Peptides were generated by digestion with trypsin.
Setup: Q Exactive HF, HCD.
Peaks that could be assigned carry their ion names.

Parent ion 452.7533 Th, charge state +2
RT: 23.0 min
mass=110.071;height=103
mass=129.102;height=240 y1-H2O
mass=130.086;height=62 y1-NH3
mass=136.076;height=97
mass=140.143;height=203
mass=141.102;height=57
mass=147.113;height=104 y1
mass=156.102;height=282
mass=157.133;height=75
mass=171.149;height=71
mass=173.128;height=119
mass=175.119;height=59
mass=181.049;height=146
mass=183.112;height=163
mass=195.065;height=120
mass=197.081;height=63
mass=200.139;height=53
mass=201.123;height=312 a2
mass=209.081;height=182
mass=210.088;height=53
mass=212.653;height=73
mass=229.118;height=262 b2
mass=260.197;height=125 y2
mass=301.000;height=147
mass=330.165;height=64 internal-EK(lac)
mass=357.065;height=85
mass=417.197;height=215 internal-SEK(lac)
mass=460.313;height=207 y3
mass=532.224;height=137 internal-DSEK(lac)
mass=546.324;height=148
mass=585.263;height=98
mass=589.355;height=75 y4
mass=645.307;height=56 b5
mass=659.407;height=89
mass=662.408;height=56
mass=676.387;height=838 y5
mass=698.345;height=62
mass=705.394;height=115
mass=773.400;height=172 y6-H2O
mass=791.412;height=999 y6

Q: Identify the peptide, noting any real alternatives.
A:
1) IDSEK(lac)LK 90%

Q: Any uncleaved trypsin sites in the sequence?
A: No missed cleavages.